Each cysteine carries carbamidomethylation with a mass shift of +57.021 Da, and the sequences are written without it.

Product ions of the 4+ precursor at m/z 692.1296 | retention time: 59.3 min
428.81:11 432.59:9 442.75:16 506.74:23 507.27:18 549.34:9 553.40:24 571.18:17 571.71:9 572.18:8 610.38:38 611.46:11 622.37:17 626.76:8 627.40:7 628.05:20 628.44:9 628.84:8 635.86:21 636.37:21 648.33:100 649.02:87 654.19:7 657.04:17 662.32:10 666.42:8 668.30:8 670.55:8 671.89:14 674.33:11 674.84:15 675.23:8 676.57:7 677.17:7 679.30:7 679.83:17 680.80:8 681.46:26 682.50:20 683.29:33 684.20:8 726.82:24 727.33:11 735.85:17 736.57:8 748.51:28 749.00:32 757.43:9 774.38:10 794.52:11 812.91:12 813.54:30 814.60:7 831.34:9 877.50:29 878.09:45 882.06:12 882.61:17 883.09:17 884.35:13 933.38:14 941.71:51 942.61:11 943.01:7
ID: GFERPSPIQEESIPIALTGRDILAR
Reliability: highly likely, 90%
Next best: none found
Modified residues: none | Molecular formula: C122H201N35O38 | Monoisotopic mass: 2764.4872 Da | Mass error: +0.8 ppm | Bond coverage: 7 of 24 | Order not fixed by the main ion series: G1-S6, P7-I8, P14-R25
Marked peaks: 506.74 = b9^2+, 635.86 = b11^2+, 648.33 = y12^2+, 674.33 = b6, 679.30 = b12^2+, 735.85 = b13^2+, 748.51 = y14^2+, 812.91 = y15^2+, 877.50 = y16^2+, 941.71 = y17^2+

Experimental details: Sample: Arabidopsis thaliana. The enzyme used for digestion was trypsin. Mass spectrometer: Orbitrap Fusion. Fragmentation method: CID. Low-resolution MS/MS; allow 0.5 m/z on fragment masses.